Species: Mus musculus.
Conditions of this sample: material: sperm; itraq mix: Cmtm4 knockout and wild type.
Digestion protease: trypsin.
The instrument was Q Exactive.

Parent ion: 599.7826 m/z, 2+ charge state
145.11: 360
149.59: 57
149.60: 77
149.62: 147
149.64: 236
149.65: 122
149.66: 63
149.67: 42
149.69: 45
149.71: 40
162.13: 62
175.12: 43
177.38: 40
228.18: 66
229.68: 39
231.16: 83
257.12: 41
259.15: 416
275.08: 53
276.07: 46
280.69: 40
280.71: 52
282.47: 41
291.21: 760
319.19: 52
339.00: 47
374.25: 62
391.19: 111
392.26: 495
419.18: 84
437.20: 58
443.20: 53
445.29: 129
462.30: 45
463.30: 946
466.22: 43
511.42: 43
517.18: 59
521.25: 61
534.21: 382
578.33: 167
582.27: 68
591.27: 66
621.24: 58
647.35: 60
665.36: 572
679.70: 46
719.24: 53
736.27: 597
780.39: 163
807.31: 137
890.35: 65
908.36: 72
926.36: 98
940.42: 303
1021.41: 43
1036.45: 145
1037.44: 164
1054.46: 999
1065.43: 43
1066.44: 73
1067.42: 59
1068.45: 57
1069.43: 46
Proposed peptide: (itraq4)-NC(cam)DSDATK(itraq4), probability 99%
Source protein: Tryptophan--tRNA ligase, cytoplasmic (Wars1, P32921)
Measured neutral mass: 1197.551 Da
Annotated peaks:
y3 463.30
y1 291.21
b5 736.27
y5 665.36
y2 392.26
b1 259.15
b3 534.21
cleaved tag 145.11
y7 940.42
y4 578.33
y6 780.39
b6 807.31
y3-H2O 445.29
a2 391.19
b2 419.18
a1 231.16
b7 908.36
precursor-NH3++ 591.27
b7-H2O 890.35
y2-H2O 374.25
y5-H2O 647.35
b3-NH3 517.18
b4 621.24
b5-NH3 719.24
int(C(cam)D) 276.07